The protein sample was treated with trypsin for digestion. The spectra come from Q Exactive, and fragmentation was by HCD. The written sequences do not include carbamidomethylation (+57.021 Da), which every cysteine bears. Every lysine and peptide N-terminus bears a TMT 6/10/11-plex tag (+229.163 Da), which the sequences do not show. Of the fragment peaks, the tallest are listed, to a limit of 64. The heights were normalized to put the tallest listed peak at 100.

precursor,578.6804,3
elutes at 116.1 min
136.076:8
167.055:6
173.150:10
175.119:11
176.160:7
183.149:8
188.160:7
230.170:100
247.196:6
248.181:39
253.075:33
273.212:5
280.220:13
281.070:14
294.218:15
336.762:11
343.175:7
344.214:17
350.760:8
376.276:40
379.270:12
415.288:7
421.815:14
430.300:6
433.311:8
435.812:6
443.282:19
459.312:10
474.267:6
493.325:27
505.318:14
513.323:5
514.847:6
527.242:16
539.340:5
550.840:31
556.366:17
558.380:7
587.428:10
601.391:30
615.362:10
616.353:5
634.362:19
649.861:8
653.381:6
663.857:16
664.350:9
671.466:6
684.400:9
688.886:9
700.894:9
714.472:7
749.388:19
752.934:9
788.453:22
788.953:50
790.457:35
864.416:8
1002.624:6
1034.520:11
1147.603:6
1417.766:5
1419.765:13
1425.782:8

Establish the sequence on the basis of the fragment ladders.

The precursor is at m/z 578.6804, its charge is 3+, and its neutral mass is 1733.019 Da.

y series | from C-terminus | start H2O + H+ (19.018):
y1 376.276: +357.258 = K(+229.16)
y2 505.318: +129.042 = E
y3 634.362: +129.044 = E
y4 749.388: +115.026 = D
y5 864.416: +115.028 = D
y7 1034.520: +170.104 = a gap, perhaps A + V, or G + L/I
y8 1147.603: +113.083 = L/I
What remains between the final y ion and the whole peptide (MH+)? 586.42 = K(+229.16) with the terminal +229.16

Sequence with mass gaps: KL[170.104 Da]DDEEK. L is written for L/I.

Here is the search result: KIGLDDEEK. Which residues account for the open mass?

170.104: GL, 170.106 by calculation
Calculated mass 1733.018 Da; observed 1733.019 Da.

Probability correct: 99%
What each peak is:
230.170 tag ion
376.276 y1
550.840 b6²⁺
493.325 b5²⁺
749.388 y4
634.362 y3
294.218 b1²⁺
505.318 y2
379.270 b3²⁺
1034.520 y7
615.362 b7²⁺
587.428 b1
864.416 y5
350.760 b2²⁺
435.812 b4²⁺
1147.603 y8
616.353 y3-H2O